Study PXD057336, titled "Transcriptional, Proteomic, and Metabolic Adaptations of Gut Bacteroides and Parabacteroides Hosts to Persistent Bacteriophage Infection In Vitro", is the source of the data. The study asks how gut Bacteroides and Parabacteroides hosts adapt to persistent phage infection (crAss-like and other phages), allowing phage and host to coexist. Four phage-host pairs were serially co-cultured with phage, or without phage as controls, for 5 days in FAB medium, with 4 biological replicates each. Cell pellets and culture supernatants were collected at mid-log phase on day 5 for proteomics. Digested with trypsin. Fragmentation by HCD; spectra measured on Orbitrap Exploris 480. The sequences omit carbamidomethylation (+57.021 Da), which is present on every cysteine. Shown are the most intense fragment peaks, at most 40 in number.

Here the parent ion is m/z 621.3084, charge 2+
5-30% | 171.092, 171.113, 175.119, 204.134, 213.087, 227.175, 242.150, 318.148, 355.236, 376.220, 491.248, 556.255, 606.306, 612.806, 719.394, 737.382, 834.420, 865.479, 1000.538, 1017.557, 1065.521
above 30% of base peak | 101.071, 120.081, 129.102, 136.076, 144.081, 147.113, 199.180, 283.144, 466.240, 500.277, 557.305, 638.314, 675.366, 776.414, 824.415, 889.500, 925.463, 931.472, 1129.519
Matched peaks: 101.071 (Q immonium); 120.081 (F immonium); 129.102 (y1-H2O); 136.076 (Y immonium); 147.113 (y1); 283.144 (a2); 376.220 (y3); 466.240 (y8^2); 606.306 (y5); 719.394 (y6); 834.420 (y7); 931.472 (y8)
ID: YFPDLTETQK
Confidence: 99%
Modifications: none | Formula: C57H84N12O19 | Theoretical neutral mass: 1240.5976 Da | Mass error: +3.8 ppm | Intensity explained: 39% | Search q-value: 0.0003 | Protein match: Ribosomal RNA small subunit methyltransferase G (rsmG, A0A6N2SKT6) | Residues: 7-16 | Protein's organism: Bacteroides intestinalis | Neutral mass: 1240.602 Da
Apparently also in the isolation window: IGM(ox)TSVFSAEGK/2 at m/z 621.81, with 171.113 (b2); 204.134 (y2); 318.148 (b3); 491.248 (y5); 638.314 (y6); 737.382 (y7); 824.415 (y8); 925.463 (y9); 1129.519 (y11)